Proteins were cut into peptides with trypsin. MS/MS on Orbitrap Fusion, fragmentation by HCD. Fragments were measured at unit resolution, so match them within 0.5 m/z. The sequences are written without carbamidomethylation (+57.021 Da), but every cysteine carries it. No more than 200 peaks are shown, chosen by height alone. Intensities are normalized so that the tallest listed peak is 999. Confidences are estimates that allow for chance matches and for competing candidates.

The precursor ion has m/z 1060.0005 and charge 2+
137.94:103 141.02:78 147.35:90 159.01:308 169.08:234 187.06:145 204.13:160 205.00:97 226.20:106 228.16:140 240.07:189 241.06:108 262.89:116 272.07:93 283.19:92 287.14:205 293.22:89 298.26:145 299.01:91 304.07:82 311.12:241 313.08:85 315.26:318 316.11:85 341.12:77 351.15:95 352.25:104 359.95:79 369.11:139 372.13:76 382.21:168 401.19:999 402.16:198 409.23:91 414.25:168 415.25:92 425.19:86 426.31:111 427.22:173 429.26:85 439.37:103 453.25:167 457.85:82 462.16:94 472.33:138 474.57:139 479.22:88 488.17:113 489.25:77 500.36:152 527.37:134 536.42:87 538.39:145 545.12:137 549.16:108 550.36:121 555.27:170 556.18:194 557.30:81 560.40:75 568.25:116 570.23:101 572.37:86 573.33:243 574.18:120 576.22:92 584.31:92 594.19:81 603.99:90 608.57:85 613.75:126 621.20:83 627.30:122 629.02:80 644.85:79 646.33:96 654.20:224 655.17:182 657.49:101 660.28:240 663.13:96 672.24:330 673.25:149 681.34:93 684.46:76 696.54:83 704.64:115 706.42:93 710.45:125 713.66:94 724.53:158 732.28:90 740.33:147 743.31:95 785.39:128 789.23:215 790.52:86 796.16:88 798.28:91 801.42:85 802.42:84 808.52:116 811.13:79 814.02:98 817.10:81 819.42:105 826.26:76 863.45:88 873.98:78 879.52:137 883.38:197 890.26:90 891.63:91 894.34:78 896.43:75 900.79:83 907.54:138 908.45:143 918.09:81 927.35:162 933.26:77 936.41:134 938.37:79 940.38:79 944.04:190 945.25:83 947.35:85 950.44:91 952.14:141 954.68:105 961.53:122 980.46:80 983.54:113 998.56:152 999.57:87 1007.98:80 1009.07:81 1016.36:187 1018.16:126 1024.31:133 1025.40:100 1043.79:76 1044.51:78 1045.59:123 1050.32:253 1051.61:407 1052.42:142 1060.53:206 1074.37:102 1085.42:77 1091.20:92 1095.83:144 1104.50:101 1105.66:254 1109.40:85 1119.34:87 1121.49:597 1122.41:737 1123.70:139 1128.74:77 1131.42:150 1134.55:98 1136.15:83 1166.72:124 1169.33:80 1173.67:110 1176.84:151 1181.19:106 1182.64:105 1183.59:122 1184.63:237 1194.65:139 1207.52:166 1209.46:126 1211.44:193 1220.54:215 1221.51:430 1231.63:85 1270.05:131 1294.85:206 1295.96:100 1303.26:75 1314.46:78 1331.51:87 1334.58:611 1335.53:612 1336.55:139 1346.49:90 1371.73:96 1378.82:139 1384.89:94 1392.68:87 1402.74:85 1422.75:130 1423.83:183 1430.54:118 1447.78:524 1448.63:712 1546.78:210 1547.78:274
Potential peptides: no confident match
Measured neutral mass: 2117.986 Da